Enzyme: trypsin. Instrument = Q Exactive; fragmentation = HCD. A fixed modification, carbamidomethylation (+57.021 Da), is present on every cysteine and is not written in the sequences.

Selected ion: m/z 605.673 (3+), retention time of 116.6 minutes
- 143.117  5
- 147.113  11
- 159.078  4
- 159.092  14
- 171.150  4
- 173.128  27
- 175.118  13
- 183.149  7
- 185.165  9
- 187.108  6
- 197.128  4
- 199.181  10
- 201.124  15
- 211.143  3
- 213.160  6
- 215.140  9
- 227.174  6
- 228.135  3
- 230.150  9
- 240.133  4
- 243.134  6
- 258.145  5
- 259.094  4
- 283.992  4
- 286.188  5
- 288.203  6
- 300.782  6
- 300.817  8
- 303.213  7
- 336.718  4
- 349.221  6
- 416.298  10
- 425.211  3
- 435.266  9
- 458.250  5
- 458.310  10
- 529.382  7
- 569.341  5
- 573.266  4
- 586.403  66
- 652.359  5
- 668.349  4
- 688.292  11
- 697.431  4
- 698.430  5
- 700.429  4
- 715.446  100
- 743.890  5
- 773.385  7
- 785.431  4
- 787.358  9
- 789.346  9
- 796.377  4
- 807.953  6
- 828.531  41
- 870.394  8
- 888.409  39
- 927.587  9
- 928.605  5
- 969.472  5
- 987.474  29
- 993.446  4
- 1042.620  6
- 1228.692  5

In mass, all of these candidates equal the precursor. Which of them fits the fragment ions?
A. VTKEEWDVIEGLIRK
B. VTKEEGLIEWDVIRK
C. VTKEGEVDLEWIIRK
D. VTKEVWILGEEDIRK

A, peptide VTKEEWDVIEGLIRK. Compare the matched b and y ions: 16 for A, 7 for B, 8 for C and 6 for D.

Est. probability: 99%
Labelled peaks: 147.113: y(1)+; 159.092: immonium W; 173.128: a(2)+; 185.165: internal-VI-CO; 199.181: internal-LI-CO; 201.124: b(2)+; 213.160: internal-VI; 215.140: internal-IE-CO; 227.174: internal-LI; 230.150: internal-TK; 240.133: internal-KE-H2O; 243.134: internal-IE; 258.145: internal-KE; 259.094: internal-EE; 286.188: y(2)-NH3+; 303.213: y(2)+; 349.221: y(6)-H2O++; 416.298: y(3)+; 529.382: y(4)+; 573.266: internal-KEEW; 586.403: y(5)+; 697.431: y(6)-H2O+; 698.430: y(6)-NH3+; 715.446: y(6)+; 743.890: y(12)++; 773.385: b(6)+; 807.953: y(13)++; 828.531: y(7)+; 870.394: b(7)-H2O+; 888.409: b(7)+; 927.587: y(8)+; 969.472: b(8)-H2O+; 987.474: b(8)+; 1042.620: y(9)+; 1228.692: y(10)+